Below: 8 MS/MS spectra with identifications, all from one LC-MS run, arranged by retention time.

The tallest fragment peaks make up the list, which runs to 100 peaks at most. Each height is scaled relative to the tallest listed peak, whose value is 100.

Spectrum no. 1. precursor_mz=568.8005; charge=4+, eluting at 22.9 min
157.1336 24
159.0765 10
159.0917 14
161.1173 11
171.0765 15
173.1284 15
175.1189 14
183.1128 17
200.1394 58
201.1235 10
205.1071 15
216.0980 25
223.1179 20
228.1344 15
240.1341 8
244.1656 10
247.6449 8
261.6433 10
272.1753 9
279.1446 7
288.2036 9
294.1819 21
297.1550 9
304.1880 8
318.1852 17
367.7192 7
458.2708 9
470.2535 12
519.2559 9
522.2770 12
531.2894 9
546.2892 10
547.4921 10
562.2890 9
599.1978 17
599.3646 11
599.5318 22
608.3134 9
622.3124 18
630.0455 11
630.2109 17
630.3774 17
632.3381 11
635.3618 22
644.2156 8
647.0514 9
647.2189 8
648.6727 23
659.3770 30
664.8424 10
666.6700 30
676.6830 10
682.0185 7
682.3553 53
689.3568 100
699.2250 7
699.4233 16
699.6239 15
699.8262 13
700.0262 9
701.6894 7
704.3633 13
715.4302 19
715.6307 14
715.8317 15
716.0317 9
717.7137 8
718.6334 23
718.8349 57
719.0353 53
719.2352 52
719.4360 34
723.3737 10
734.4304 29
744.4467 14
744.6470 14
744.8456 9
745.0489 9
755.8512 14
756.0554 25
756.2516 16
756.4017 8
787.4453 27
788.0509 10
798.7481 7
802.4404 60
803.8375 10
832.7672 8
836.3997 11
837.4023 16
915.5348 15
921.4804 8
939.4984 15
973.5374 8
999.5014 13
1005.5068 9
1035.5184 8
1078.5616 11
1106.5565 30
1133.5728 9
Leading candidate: NLTGTARYASINAHLGIEQSR
Estimated probability: 0.90
Next best: none in contention
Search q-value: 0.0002
Fragment ions:
mz,ion
175.1189,y1
200.1394,a2
228.1344,b2
470.2535,y8++
519.2559,y4
632.3381,y5
648.6727,y18+++
682.3553,y19+++
689.3568,y6
700.0262,b20+++
802.4404,y7
939.4984,y8
1035.5184,b10

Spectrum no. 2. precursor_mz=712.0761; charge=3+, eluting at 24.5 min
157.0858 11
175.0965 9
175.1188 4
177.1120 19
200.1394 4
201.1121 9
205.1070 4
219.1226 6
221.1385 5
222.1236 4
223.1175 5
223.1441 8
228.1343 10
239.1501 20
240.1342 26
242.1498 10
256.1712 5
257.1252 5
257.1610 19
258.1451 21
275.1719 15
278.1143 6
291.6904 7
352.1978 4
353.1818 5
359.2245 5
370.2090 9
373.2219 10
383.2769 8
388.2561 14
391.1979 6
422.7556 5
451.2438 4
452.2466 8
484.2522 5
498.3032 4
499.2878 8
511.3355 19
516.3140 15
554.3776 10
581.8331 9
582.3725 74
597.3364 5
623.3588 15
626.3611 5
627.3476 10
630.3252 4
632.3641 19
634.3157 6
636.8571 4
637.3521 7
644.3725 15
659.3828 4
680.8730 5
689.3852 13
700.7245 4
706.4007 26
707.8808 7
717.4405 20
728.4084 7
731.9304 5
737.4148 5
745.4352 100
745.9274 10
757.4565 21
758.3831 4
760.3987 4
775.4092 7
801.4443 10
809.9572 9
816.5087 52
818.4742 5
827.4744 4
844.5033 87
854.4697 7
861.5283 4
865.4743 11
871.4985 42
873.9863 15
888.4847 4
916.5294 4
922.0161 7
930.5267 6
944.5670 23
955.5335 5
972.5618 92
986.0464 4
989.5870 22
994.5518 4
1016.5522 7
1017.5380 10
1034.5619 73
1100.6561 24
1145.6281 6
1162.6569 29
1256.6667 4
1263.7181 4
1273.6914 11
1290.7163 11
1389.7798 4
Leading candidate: RLIQAYVQKYNLQQLQK
Estimated probability: 0.99
Next best: none in contention
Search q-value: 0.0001
Fragment ions:
mz,ion
200.1394,internal VQ-CO
228.1343,internal VQ
242.1498,internal IQ
256.1712,b4++
257.1252,internal QQ
257.1610,y2-H2O
258.1451,y2-NH3
275.1719,y2
278.1143,internal YN
291.6904,b5++
370.2090,internal LQQ
373.2219,b6++
383.2769,b3
388.2561,y3
391.1979,internal YVQ
422.7556,b7++
484.2522,internal NLQQ
498.3032,y4-H2O
499.2878,y4-NH3
511.3355,b4
516.3140,y4
554.3776,a5
581.8331,y9++
582.3725,b5
623.3588,b10-H2O++
627.3476,y5-NH3
632.3641,b10++
637.3521,y10-NH3++
644.3725,y5
680.8730,b11-NH3++
689.3852,b11++
706.4007,precursor-NH3+++
717.4405,a6
728.4084,b6-NH3
737.4148,b12-NH3++
745.4352,b6
745.9274,b12++
757.4565,y6
801.4443,b13-NH3++
809.9572,b13++
816.5087,a7
827.4744,b7-NH3
844.5033,b7
854.4697,y7-NH3
865.4743,b14-NH3++
871.4985,y7
873.9863,b14++
922.0161,b15-NH3++
930.5267,b15++
944.5670,a8
955.5335,b8-NH3
972.5618,b8
986.0464,b16-NH3++
994.5518,b16++
1017.5380,y8-NH3
1034.5619,y8
1100.6561,b9
1145.6281,y9-NH3
1162.6569,y9
1263.7181,b10
1273.6914,y10-NH3
1290.7163,y10
1389.7798,y11

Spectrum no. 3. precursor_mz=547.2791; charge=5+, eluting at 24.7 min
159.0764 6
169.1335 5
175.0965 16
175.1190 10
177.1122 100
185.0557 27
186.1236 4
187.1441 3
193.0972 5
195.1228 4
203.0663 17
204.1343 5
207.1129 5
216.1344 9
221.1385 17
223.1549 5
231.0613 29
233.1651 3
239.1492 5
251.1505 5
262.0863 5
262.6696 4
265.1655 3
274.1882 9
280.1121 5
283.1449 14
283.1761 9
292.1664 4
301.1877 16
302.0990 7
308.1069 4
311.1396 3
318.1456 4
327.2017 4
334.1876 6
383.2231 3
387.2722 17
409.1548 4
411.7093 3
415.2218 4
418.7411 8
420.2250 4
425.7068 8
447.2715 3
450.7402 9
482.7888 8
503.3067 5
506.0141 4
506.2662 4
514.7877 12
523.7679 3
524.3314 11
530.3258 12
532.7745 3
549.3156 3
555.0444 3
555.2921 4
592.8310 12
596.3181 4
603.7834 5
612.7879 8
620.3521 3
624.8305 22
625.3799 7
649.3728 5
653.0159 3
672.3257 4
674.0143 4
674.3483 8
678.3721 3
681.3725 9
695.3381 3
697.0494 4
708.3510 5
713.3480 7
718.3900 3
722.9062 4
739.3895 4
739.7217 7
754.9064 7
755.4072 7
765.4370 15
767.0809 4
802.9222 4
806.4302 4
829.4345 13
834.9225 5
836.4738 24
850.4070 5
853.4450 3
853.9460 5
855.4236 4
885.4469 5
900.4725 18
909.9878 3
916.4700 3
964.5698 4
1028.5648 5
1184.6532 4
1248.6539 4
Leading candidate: DDASKPVHLTC[Carbamidomethyl]FIGYKAGM[Oxidation]THIVR
Estimated probability: 0.99
Next best: none in contention
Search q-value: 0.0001
Fragment ions:
mz,ion
175.1190,y1
203.0663,a2
231.0613,b2
262.6696,y4++
274.1882,y2
302.0990,b3
334.1876,internal PVH
383.2231,y7-CH4SO++
387.2722,y3
409.1548,internal TC[Carbamidomethyl]F
415.2218,y7++
418.7411,y8-CH4SO++
420.2250,internal GYKA
425.7068,b8++
447.2715,internal PVHL
450.7402,y8++
482.7888,y9-CH4SO++
514.7877,y9++
523.7679,b10-H2O++
524.3314,y4
532.7745,b10++
592.8310,y11-CH4SO++
596.3181,y10++
603.7834,b11-H2O++
612.7879,b11++
624.8305,y11++
625.3799,y5
649.3728,y12-CH4SO++
674.0143,y17+++
674.3483,y17+++ isotope
681.3725,y12++
695.3381,b7-H2O
708.3510,internal PVHLTC[Carbamidomethyl]
713.3480,b7
722.9062,y13-CH4SO++
739.3895,y19+++
739.7217,y19+++ isotope
754.9064,y13++
755.4072,y13++ isotope
765.4370,y7-CH4SO
802.9222,y14-CH4SO++
829.4345,y7
834.9225,y14++
836.4738,y8-CH4SO
850.4070,b8
853.4450,y15-CH4SO++
853.9460,y15-CH4SO++ isotope
885.4469,y15++
900.4725,y8
964.5698,y9-CH4SO
1028.5648,y9
1184.6532,y11-CH4SO
1248.6539,y11

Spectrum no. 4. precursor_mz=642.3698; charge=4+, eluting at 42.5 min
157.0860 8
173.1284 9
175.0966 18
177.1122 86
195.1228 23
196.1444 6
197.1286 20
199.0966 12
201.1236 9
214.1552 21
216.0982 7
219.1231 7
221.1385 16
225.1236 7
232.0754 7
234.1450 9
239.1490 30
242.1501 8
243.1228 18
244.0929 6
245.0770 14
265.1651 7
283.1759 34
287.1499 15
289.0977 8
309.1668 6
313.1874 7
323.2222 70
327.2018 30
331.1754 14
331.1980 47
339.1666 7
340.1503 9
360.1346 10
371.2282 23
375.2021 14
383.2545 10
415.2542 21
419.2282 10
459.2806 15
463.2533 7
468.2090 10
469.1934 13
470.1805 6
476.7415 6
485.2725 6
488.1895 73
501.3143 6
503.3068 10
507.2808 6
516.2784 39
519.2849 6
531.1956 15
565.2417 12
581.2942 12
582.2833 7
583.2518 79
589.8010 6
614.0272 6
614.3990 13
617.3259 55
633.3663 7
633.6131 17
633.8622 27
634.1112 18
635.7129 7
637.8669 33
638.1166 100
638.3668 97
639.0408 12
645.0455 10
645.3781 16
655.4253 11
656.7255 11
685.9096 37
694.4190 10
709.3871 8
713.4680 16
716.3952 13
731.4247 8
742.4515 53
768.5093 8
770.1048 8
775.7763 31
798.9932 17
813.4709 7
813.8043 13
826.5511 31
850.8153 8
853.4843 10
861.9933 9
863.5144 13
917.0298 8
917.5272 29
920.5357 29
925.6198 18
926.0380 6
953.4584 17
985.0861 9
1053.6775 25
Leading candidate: QLDELKNELLSLRVAKVTGGAPSK
Estimated probability: 0.99
Next best: none in contention
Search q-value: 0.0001
Fragment ions:
mz,ion
214.1552,a2
216.0982,internal TGG
225.1236,b2-NH3
234.1450,y2
242.1501,b2
309.1668,y7++
313.1874,y3-H2O
331.1980,y3
339.1666,b3-H2O
340.1503,b3-NH3
371.2282,internal ELK
468.2090,b4-H2O
469.1934,b4-NH3
476.7415,b8-H2O++
485.2725,internal ELKN
516.2784,y6
581.2942,b5-H2O
582.2833,b5-NH3
614.0272,y18+++
617.3259,y7
637.8669,precursor-H2O++++
638.1166,precursor-NH3++++
638.3668,precursor-NH3++++ isotope
656.7255,y19+++
685.9096,y14++
694.4190,y20+++
709.3871,b6-H2O
716.3952,y8
742.4515,y15++
775.7763,y22+++
798.9932,y16++
813.4709,y23+++
813.8043,y23+++ isotope
853.4843,b15-NH3++
861.9933,b15++
863.5144,y17++
917.0298,b16-H2O++
917.5272,b16-NH3++
920.5357,y18++
926.0380,b16++
953.4584,b8-NH3

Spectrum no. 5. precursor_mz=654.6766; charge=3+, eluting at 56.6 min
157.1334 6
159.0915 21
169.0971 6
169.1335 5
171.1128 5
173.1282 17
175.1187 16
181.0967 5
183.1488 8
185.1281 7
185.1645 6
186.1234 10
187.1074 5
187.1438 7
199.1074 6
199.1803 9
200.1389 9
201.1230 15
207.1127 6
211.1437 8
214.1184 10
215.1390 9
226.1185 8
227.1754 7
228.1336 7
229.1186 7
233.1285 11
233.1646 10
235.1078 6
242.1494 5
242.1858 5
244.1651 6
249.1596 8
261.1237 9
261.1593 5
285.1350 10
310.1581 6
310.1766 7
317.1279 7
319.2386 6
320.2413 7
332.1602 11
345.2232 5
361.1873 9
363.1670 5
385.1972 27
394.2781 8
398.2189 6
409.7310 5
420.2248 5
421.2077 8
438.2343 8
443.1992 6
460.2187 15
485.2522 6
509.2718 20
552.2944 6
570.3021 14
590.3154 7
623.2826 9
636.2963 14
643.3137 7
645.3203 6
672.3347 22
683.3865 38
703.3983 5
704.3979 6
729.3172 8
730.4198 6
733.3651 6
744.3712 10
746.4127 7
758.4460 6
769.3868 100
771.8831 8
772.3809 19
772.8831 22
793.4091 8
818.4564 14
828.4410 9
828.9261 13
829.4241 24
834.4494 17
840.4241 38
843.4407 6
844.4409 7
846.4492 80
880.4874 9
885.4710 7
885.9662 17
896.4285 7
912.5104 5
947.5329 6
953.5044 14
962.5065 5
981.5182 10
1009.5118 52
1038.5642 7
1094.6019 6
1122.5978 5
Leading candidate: FHITALYYLAPYAQYK
Estimated probability: 0.99
Next best: none in contention
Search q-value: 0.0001
Fragment ions:
mz,ion
285.1350,b2
310.1766,y2
332.1602,internal APY
363.1670,internal YAQ
385.1972,y6++
398.2189,b3
420.2248,y3-H2O
421.2077,y3-NH3
438.2343,y3
460.2187,internal PYAQ
509.2718,y4
552.2944,b5-H2O
570.3021,b5
623.2826,internal PYAQY
672.3347,y5
683.3865,b6
769.3868,y6
818.4564,a7
828.4410,b7-H2O
840.4241,y7
846.4492,b7
953.5044,y8
981.5182,a8
1009.5118,b8
1094.6019,a9
1122.5978,b9

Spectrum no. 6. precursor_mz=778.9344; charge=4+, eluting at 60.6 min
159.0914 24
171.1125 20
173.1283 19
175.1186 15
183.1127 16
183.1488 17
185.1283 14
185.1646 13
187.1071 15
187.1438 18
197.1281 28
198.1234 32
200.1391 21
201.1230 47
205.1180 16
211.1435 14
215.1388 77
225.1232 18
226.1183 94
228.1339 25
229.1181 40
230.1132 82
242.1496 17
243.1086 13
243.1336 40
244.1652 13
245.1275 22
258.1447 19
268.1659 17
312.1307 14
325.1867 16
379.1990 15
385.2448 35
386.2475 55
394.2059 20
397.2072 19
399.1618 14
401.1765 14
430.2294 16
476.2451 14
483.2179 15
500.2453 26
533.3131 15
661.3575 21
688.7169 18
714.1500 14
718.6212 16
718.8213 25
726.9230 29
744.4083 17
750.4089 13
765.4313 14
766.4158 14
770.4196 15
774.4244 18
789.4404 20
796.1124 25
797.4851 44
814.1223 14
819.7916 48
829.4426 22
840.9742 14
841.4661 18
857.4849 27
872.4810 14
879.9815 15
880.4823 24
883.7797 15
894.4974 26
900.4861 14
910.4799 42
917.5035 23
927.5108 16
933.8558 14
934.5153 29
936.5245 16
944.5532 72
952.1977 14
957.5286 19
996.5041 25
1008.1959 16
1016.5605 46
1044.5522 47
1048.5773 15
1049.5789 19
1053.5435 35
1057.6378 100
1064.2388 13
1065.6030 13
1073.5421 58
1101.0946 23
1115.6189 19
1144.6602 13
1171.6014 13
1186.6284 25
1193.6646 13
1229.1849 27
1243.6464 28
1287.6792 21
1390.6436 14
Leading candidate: ELATQIAGVTEKLTQGTNLKVQSLLGGNTK
Estimated probability: 0.90
Next best: none in contention
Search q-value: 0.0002
Fragment ions:
mz,ion
215.1388,a2
225.1232,b2-H2O
228.1339,internal AGV
230.1132,y5-NH3++
242.1496,internal IAG
243.1336,b2
258.1447,internal GVT
397.2072,b4-H2O
401.1765,internal QGTN
476.2451,y5
765.4313,y15++
766.4158,b8-H2O
774.4244,precursor-H2O++++
789.4404,y8
796.1124,y23+++
819.7916,y24+++
857.4849,y25+++
879.9815,y17++
880.4823,y17++ isotope
900.4861,y9-NH3
917.5035,y9
927.5108,y18-H2O++
933.8558,y27+++
936.5245,y18++
957.5286,y28+++
1016.5605,y10
1115.6189,y21++
1144.6602,y11
1193.6646,y23++
1229.1849,y24++

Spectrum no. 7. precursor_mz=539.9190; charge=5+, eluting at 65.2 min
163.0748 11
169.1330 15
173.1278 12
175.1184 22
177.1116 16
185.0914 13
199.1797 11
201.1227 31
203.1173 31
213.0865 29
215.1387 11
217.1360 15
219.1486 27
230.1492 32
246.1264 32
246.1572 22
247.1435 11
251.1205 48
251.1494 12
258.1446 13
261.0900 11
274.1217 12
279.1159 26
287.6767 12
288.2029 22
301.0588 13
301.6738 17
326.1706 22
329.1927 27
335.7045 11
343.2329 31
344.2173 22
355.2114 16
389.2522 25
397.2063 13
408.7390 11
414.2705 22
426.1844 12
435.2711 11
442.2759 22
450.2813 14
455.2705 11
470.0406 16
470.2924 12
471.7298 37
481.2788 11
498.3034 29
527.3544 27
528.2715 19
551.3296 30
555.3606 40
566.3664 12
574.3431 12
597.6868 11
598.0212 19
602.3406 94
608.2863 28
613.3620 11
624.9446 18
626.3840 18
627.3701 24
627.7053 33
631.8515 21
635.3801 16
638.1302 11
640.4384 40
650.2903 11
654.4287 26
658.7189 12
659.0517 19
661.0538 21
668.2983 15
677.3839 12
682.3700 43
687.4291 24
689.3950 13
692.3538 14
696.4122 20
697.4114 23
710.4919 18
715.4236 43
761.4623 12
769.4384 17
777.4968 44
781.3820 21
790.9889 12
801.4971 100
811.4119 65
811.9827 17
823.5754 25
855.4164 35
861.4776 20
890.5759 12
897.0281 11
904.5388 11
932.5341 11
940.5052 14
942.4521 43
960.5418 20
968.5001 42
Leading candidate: FVRAQLTGSITKFDGALIHLIAPVK
Estimated probability: 0.99
Next best: none in contention
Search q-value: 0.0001
Fragment ions:
mz,ion
219.1486,a2
247.1435,b2
258.1446,internal GSI
301.6738,b5++
343.2329,y3
389.2522,y7++
408.7390,b7++
414.2705,y4
435.2711,internal ALIH
455.2705,internal VRAQ
527.3544,y5
566.3664,y11++
574.3431,a5
602.3406,b5
627.3701,y18+++
627.7053,y18+++ isotope
640.4384,y6
661.0538,y19+++
687.4291,a6
697.4114,y13++
715.4236,b6
761.4623,y14++
777.4968,y7
811.9827,y15++
890.5759,y8
Probable second peptide in the scan: ETHQTALIGMLVASATKDLR, charge 4, m/z 539.54; its peaks: y1 175.1184, y2 288.2029, b6 668.2983, b7 781.3820, y8 861.4776, y9 960.5418

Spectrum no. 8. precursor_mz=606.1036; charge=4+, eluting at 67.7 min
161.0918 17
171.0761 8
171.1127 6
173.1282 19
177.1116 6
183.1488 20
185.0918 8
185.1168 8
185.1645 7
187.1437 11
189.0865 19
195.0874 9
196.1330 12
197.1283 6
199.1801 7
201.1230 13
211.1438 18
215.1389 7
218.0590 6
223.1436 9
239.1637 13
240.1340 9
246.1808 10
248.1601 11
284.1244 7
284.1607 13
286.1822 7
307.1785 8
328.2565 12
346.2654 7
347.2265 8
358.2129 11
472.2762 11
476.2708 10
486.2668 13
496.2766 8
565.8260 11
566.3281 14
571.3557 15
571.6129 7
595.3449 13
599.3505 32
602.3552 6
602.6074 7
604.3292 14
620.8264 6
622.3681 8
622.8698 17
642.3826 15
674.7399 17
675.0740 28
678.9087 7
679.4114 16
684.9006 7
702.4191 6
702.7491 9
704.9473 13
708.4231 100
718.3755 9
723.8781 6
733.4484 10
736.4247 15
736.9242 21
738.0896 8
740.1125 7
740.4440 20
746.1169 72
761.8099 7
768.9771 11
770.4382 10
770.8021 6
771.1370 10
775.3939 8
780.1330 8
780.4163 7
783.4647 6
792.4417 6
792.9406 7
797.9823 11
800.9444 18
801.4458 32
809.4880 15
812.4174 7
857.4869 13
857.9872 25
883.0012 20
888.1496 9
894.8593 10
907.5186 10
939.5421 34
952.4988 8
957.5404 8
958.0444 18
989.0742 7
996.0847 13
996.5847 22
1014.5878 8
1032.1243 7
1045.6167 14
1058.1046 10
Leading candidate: IPPSITVLEDLIIC[Carbamidomethyl]RKNALQK
Estimated probability: 0.90
Next best: none in contention
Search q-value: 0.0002
Fragment ions:
mz,ion
183.1488,a2
211.1438,b2
565.8260,y9++
566.3281,y9++ isotope
622.3681,y10++
678.9087,y11++
708.4231,b7
736.4247,y12++
736.9242,y12++ isotope
800.9444,y13++
801.4458,y13++ isotope
857.4869,y14++
857.9872,y14++ isotope
957.5404,y16++

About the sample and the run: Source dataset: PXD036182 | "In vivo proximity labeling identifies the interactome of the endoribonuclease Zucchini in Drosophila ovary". The sample material stems from Drosophila melanogaster. Sample details: material: ovary; genotype: transgenic Zucchini-TurboID; treatment: bait: Zucchini-TurboID; extract: streptavidin-enriched biotinylated peptides. Peptides were generated by digestion with trypsin. Fragmentation by HCD; spectra measured on Orbitrap Eclipse.